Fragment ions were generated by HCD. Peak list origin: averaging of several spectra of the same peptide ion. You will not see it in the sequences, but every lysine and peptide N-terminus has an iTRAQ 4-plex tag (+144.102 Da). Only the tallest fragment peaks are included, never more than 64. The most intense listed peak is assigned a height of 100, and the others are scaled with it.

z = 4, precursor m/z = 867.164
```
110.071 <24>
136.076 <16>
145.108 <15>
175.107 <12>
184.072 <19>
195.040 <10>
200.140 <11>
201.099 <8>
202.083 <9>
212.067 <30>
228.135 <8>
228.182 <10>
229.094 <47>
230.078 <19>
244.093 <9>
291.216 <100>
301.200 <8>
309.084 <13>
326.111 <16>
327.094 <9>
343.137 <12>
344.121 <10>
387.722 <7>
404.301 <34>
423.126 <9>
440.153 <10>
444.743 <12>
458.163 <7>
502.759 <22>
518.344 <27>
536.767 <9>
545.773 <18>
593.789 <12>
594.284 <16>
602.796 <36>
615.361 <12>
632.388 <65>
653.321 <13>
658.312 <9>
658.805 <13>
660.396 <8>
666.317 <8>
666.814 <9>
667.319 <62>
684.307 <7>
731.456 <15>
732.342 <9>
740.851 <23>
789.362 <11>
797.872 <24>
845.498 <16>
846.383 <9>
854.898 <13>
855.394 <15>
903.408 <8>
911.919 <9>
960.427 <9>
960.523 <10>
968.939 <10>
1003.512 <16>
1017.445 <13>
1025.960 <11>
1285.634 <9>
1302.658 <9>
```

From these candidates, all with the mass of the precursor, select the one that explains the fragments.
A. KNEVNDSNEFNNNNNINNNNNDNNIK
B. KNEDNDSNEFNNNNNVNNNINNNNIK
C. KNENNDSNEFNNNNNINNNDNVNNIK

Best fit: C
Matched b and y ions: 5 for A, 7 for B and 21 for C.

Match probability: 99%
Explained peaks:
ion	m/z
whole tag	145.11
internal-SN-H2O	184.07
internal-NI-CO	200.14
internal-NN-CO	201.10
internal-SN	202.08
internal-NI	228.14
internal-NN	229.09
internal-ND	230.08
internal-NE	244.09
y1	291.22
internal-NNN	343.14
internal-NND	344.12
b4²⁺	387.72
y2	404.30
b5²⁺	444.74
internal-NNND	458.16
y3	518.34
b7-H2O²⁺	536.77
b7²⁺	545.77
b8-H2O²⁺	593.79
b8-NH3²⁺	594.28
b8²⁺	602.80
y4-NH3	615.36
y4	632.39
b9-H2O²⁺	658.31
b9-NH3²⁺	658.81
b3	660.40
b9²⁺	667.32
y5	731.46
b10-NH3²⁺	732.34
b10²⁺	740.85
b11-NH3²⁺	789.36
b11²⁺	797.87
y6	845.50
b12-NH3²⁺	846.38
b12²⁺	854.90
b12²⁺ isotope	855.39
b13-NH3²⁺	903.41
b13²⁺	911.92
b14-NH3²⁺	960.43
y7	960.52
b14²⁺	968.94
b6	1003.51
b15-NH3²⁺	1017.45
b15²⁺	1025.96
y10-NH3	1285.63
y10	1302.66